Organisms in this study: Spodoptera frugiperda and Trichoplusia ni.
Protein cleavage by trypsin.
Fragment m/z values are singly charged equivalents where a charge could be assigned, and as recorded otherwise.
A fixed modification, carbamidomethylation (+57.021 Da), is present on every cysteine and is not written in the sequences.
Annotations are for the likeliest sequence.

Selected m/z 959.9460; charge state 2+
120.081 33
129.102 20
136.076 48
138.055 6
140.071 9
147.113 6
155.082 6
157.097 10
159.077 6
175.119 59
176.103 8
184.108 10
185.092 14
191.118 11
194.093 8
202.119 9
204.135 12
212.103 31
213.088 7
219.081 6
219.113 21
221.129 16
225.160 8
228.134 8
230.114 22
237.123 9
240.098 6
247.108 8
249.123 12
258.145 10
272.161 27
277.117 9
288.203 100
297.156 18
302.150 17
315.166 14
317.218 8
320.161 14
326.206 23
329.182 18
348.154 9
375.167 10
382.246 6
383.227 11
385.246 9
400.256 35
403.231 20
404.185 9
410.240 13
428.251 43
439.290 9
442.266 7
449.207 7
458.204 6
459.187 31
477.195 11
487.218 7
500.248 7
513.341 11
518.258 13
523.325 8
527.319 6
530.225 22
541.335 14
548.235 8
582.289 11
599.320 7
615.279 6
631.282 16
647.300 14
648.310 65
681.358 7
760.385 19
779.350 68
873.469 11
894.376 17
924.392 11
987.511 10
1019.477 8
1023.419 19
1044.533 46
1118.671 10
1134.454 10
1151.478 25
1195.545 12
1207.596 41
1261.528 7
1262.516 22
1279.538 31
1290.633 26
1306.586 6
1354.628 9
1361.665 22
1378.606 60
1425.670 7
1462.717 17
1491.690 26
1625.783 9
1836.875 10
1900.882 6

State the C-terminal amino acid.
That is arginine (R).

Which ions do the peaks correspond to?
136.076,imm Y
175.119,y1
202.119,a2
212.103,b2-H2O
213.088,b2-NH3
230.114,b2
288.203,y2
375.167,b3-H2O
403.231,y3
477.195,b4-NH3
500.248,y4-H2O
518.258,y4
548.235,b5-NH3
647.300,y5
760.385,y6
873.469,y7
987.511,y8
1044.533,y9
1207.596,y10
1290.633,y11-CH4SO
1354.628,y11
1361.665,y12-CH4SO
1425.670,y12
1462.717,y13-CH4SO
1625.783,y14-CH4SO

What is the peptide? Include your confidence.
QTYTAM(+15.99)YGNLLEDDLR, 0.99

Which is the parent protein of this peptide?
Annexin (SFRICE_012513, A0A2H1WQ28, Spodoptera frugiperda), residues 302 to 317 (shared; other genes: 1).

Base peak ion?
m/z 288.203: y2, the last 2 residues (LR), charge 1+.